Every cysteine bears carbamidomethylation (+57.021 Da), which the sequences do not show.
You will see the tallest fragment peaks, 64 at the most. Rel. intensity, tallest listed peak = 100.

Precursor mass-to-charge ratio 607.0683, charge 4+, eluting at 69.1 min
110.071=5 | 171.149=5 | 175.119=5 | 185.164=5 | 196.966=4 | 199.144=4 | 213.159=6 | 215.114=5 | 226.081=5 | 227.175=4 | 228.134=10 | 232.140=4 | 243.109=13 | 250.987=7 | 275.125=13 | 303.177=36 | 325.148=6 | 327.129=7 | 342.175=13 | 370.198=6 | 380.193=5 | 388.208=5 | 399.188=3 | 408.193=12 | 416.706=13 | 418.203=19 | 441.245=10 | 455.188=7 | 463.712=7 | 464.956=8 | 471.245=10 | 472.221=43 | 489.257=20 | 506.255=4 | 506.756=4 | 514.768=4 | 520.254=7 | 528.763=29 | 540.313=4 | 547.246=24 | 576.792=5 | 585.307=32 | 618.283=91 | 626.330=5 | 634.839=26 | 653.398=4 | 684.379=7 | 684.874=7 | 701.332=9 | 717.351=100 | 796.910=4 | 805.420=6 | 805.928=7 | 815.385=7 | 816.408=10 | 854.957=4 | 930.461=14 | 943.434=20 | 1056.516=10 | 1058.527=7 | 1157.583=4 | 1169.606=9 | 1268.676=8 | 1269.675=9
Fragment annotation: y1 at 175.119, y2 at 232.140, y3 at 303.177, y4 at 418.203, y5 at 547.246, y6 at 618.283, y7 at 717.351, y9 at 930.461, y10 at 1058.527, y11 at 1157.583, b2 at 275.125, b3 at 388.208, b4 at 489.257, b6 at 701.332, b7 at 815.385, b7 2+ at 408.193, b8 at 943.434, b8 2+ at 472.221, b9 at 1056.516, b9 2+ at 528.763, b10 at 1169.606, b10 2+ at 585.307, b11 at 1268.676, b11 2+ at 634.839, b12 2+ at 684.379, b14 2+ at 805.420, b15 2+ at 854.957, y2-NH3 at 215.114, b3-H2O at 370.198, b4-H2O at 471.245, b7-H2O 2+ at 399.188, b8-NH3 2+ at 463.712, b9-NH3 2+ at 520.254, b10-NH3 2+ at 576.792, b11-NH3 2+ at 626.330, b14-NH3 2+ at 796.910, int(VV-CO) at 171.149, int(LV-CO) at 185.164, int(VV) at 199.144, int(LV) at 213.159, int(LL) at 227.175, int(VQ) at 228.134, int(NQ) at 243.109, int(PDN) at 327.129, int(VQN) at 342.175, int(VVQN) at 441.245, int(PDNQ) at 455.188, H immonium at 110.071, b14 2+ M+1 at 805.928, b11 M+1 at 1269.675
Leading candidate: HHLTPDNQLLVVQNVVAEDAGR (99%)
Modifications: none; Backbone bonds with an ion: 19 of 21; Source protein: Leucine-rich repeats and immunoglobulin-like domains protein 1 (LRIG1, Q96JA1); Order not shown by the fragments: P5-D6

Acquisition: The analysed material came from Homo sapiens. Peptides were produced with trypsin as the protease. The technique used to fragment the peptides was HCD.